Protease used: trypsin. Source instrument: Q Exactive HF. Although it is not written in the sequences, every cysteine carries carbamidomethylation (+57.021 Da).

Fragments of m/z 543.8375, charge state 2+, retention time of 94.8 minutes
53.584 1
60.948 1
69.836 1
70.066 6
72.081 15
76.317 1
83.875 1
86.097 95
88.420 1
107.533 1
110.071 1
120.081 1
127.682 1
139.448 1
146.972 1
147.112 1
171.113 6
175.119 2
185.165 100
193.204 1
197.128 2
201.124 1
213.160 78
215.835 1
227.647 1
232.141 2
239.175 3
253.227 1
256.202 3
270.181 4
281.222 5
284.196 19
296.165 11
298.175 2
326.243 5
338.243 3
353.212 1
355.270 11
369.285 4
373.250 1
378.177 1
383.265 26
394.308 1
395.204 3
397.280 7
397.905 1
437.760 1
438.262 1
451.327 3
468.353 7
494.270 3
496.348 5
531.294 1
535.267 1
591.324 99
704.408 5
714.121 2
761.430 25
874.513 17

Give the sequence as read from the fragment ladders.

Precursor m/z 543.8375 at 2+ works out to 1085.660 Da neutral mass.

y ions read from the C-terminal end; the starting point is water plus a proton (19.018):
y1 175.119: +156.101 = R
y2 232.141: +57.022 = G
y3 395.204: +163.063 = Y
y4 494.270: +99.066 = V
y5 591.324: +97.054 = P
y6 704.408: +113.084 = L/I
y7 761.430: +57.022 = G
y8 874.513: +113.083 = L/I
Remaining mass between the last y ion and MH+: 212.15 = perhaps L/I + V (order unknown)

b series, N-terminal residue first, counted from a proton (1.007):
b2 213.160: +212.153 = perhaps L/I + V (order unknown)
b3 326.243: +113.083 = L/I
b4 383.265: +57.022 = G
b5 496.348: +113.083 = L/I

These steps get as far as <gap 212.153>LGLPVYGR, leaving the gaps open. L = Leu or Ile.

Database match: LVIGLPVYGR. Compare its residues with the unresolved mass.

- LV: calculated 212.152, observed 212.153
Whole peptide: calculated 1085.660 Da, measured 1085.660.

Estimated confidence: confident
Annotation:
ion	m/z
y1	175.119
y2	232.141
y3	395.204
y4	494.270
y5	591.324
y5 2+	296.165
y6	704.408
y7	761.430
y8	874.513
y8 2+	437.760
b2	213.160
b3	326.243
b4	383.265
b5	496.348
y3-NH3	378.177
a2	185.165
a4	355.270
a5	468.353
internal IG	171.113
internal PV	197.128
internal VIG	270.181
internal IGL	284.196
Imm-P	70.066
Imm-V	72.081
Imm-L/I	86.097
y8 2+ isotope	438.262